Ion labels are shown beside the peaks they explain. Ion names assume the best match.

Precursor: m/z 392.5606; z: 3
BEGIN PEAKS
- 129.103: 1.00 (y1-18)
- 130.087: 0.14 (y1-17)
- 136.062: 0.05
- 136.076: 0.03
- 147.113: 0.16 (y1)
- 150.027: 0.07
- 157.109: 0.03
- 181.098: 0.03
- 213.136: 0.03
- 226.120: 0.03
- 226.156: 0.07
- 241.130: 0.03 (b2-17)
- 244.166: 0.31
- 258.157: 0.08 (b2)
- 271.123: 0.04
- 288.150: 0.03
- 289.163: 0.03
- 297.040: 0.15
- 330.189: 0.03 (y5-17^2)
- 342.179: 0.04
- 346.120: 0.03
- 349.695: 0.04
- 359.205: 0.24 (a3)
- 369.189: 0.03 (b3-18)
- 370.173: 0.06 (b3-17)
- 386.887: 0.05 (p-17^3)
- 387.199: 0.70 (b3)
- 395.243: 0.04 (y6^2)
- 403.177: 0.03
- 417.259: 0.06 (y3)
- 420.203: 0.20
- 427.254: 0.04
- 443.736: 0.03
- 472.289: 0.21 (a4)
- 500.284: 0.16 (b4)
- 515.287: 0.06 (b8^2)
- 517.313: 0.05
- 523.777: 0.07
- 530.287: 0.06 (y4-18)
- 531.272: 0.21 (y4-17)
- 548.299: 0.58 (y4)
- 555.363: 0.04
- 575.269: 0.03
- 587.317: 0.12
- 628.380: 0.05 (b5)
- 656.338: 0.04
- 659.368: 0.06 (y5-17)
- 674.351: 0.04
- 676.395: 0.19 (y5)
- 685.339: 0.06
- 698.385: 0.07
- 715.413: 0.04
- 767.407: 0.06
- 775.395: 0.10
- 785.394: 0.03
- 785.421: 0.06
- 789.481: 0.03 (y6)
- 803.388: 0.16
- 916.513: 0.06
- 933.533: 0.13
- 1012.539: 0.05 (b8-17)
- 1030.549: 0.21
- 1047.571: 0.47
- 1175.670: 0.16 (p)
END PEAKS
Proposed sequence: RTELKMRNK 99%
Molecular formula: C48H90N18O14S; Calculated mass: 1174.6605 Da; Intensity explained: 59%; Bond coverage: 6 of 8; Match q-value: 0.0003; Organism: Homo sapiens; Neutral mass: 1174.660 Da; Order not fixed by the main ion series: R1-T2, R7-N8

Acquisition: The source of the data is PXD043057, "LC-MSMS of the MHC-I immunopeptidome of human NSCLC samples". Source organism: Homo sapiens. Conditions of this sample: material: lung tumor tissue; clinical group: non-small cell lung carcinoma; extract: MHC class I immunoprecipitation (W6/32), eluted peptides. Enzyme: none (no digestion step). The experiment used orbitrap as its mass spectrometer.